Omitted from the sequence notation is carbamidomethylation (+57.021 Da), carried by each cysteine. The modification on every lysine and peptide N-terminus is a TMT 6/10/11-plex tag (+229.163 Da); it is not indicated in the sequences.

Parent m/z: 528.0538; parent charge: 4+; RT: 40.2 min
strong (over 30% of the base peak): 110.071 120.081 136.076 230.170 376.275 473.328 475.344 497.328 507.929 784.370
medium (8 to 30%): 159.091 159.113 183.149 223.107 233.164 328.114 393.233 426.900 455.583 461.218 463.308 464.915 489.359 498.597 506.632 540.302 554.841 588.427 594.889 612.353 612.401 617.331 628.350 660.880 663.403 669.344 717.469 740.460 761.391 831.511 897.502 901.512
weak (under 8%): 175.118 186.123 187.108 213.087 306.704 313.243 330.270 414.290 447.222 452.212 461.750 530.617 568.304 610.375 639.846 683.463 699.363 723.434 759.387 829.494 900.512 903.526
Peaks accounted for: 376.275: y1, 475.344: y2, 588.427: y3, 717.469: y4, 831.511: y5, 594.889: y6++, 393.233: b1, 540.302: b2, 669.344: b3, 784.370: b4, 461.218: b5++, 639.846: b6++, 426.900: b6+++, 464.915: b7+++, 761.391: b8++, 507.929: b8+++, 452.212: b5-H2O++, 110.071: immonium H, 120.081: immonium F, 136.076: immonium Y, 230.170: cleaved tag
Putative peptide: YFEDHKNEIVK
Chance of being right: 0.99
Competing matches: none
Elemental formula: C89[13C]12H156N19[15N]3O26 | Monoisotopic mass: 2108.1875 Da | Precursor mass error: -0.7 ppm | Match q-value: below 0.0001

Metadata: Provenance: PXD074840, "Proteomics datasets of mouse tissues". The analysed material came from Mus musculus. Tissue lysis in RIPA, acetone precipitation, trypsin digestion, TMT11plex labelling, ZIC-HILIC glycopeptide enrichment; Vanquish Neo nanoLC, Orbitrap Exploris 240, DDA stepped HCD. Conditions of this sample: strain: C57BL/6N; sex: male and female mixed in TMT set. Digestion was done with trypsin. Precursors were fragmented using HCD; instrument: Orbitrap Exploris 240.